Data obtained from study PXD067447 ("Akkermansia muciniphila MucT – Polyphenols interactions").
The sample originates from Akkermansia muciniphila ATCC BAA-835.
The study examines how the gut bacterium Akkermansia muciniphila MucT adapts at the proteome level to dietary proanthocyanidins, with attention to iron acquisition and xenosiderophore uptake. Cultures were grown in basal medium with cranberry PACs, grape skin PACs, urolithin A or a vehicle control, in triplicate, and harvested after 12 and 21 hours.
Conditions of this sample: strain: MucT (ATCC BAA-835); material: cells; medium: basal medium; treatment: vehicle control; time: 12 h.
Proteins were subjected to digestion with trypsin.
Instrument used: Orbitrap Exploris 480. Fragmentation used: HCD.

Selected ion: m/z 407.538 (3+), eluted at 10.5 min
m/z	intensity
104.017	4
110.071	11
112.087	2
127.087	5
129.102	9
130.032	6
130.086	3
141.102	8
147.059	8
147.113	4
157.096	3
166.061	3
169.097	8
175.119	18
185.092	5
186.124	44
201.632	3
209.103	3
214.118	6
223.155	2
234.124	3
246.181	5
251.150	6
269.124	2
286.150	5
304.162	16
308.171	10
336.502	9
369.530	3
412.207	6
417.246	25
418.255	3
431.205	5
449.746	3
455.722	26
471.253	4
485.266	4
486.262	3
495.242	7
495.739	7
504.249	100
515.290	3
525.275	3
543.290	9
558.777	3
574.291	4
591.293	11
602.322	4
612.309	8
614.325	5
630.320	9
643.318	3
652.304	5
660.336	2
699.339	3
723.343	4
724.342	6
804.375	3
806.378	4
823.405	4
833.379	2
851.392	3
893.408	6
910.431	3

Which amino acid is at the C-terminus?
The residue is arginine (R).

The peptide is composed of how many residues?
Residue count: 10.

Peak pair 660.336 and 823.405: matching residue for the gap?
With a residue mass of 163.063, tyrosine (Y) matches the gap of 163.069.

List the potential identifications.
  NVPSYEEARR, probability 99%

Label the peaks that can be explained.
112.087 immonium R-17, 157.096 internal PS-28, 175.119 y1, 185.092 internal PS, 186.124 a2, 201.632 y3(2+), 214.118 b2, 336.502 y8(3+), 412.207 y6(2+), 455.722 y7(2+), 495.242 y8-18(2+), 495.739 y8-17(2+), 504.249 y8(2+), 643.318 y5-17, 660.336 y5, 806.378 y6-17, 823.405 y6, 893.408 y7-17, 910.431 y7